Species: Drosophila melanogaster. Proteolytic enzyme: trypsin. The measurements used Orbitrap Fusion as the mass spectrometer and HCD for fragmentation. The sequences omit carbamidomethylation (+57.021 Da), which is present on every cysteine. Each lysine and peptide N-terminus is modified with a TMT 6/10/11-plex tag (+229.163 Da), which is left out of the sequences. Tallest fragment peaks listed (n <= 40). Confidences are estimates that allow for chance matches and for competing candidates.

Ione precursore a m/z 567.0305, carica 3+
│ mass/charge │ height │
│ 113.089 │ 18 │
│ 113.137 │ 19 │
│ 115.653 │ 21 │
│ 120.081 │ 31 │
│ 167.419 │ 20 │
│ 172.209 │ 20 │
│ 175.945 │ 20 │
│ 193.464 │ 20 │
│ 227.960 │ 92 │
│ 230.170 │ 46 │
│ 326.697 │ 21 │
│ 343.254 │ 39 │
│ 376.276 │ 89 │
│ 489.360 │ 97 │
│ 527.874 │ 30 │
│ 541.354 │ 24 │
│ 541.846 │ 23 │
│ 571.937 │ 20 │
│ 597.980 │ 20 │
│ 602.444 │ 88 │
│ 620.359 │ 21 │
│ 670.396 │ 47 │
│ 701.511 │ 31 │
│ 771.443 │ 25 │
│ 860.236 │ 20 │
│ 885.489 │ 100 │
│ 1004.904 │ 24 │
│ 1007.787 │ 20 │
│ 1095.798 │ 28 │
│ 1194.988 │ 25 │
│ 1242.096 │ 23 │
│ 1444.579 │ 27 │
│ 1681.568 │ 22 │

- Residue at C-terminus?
  Lysine, symbol K.

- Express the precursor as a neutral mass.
  Subtract 1.00728 from the m/z and multiply the result by 3: 1698.070 Da.

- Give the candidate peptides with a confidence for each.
  LPTETNLVLLK
Reliability: 0.99

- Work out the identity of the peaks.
  whole tag (230.170); b(1)+ (343.254); y(1)+ (376.276); y(2)+ (489.360); b(3)+ (541.354); y(3)+ (602.444); b(4)+ (670.396); y(4)+ (701.511); b(5)+ (771.443); b(6)+ (885.489)

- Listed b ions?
  b1, b3, b4, b5 and b6.

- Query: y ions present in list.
  y1, y2, y3 and y4.